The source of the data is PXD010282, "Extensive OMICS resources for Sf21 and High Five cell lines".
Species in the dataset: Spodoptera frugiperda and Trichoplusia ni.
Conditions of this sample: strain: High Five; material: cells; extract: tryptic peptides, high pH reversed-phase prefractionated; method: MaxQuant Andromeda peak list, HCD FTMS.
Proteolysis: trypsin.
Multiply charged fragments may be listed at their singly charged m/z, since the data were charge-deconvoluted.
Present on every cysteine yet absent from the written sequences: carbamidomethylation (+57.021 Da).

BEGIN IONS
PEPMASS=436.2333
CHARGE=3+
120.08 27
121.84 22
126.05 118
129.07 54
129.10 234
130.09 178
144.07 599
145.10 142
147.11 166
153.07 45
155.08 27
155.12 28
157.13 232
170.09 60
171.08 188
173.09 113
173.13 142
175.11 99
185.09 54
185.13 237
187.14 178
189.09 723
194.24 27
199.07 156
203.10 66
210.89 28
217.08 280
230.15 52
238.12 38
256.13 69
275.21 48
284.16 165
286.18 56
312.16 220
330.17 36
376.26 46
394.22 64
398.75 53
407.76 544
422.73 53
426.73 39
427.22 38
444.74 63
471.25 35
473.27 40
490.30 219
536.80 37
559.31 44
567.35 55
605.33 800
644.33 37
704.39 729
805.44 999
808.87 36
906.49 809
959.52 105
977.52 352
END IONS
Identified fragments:
- y1+, 147.11
- y2+, 275.21
- y3+, 376.26
- y4+, 490.30
- y5+, 605.33
- y6+, 704.39
- y7+, 805.44
- y8+, 906.49
- y9+, 977.52
- b2+, 217.08
- b3+, 330.17
- y1-H2O+, 129.10
- y1-NH3+, 130.09
- y4-NH3+, 473.27
- y7-H2O++, 394.22
- y8-H2O++, 444.74
- y9-H2O+, 959.52
- y10-H2O++, 536.80
- b2-H2O+, 199.07
- b3-H2O+, 312.16
- a2+, 189.09
- int. AT-CO, 145.10
- int. AT-H2O, 155.08
- int. LA-CO, 157.13
- int. AT, 173.09
- int. TT-CO, 175.11
- int. TT-H2O, 185.09
- int. LA, 185.13
- int. TT, 203.10
- int. TK, 230.15
- int. TLA, 286.18
First choice: DTLATTVDNTKK (99%)
Formula: C54H95N15O22
Precursor mass error: +0.4 ppm
Backbone bonds with an ion: 10 of 11
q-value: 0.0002
Species: Trichoplusia ni
Observed mass: 1305.678 Da